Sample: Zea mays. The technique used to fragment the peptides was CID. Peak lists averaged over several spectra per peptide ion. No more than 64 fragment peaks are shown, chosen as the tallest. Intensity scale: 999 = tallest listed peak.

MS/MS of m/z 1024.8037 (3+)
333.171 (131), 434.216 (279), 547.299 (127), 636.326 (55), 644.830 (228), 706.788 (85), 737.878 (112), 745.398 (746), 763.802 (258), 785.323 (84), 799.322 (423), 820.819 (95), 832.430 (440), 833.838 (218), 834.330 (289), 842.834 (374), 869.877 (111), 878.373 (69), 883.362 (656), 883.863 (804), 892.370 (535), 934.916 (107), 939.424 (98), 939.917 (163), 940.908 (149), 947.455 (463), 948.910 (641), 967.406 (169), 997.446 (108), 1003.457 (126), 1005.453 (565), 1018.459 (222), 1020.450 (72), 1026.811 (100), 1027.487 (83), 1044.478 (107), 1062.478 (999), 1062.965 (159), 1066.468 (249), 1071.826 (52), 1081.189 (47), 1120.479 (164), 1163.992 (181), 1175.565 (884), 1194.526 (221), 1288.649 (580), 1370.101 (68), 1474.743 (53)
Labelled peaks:
ion	m/z
y3 +GEK	333.17
y4 +T	434.22
y5 +L	547.30
y7 +PT	745.40
y8 +S	832.43
y9 +D	947.46
y10 +D	1062.48
y11 +L	1175.57
y12 +L	1288.65
y12++	644.83
y14 +SV	1474.74
y14++	737.88
y18++	939.42
b7	967.41
b8 +V	1066.47
b11++ +Q[Deamidated]GC[Carbamidomethyl]	706.79
y10-H2O	1044.48
b14-H2O++	834.33
b15-H2O++	883.86
b16-NH3++	940.91
b17-NH3++	997.45
y18++ iso1	939.92
Putative peptide: LFFHDC[Carbamidomethyl]FVQ[Deamidated]GC[Carbamidomethyl]DASVLLDDSPTLTGEK
Estimated probability: 99%
Next best: -
Modifications: carbamidomethylation on C6, deamidation on Q9 and carbamidomethylation on C11
Theoretical neutral mass: 3071.3892 Da
Share of listed intensity explained: 56%
Bond coverage: 14 of 26
Order not shown by the fragments: L1-F7, G10-C11, D12-A13, S14-V15, P21-T22, G25-K27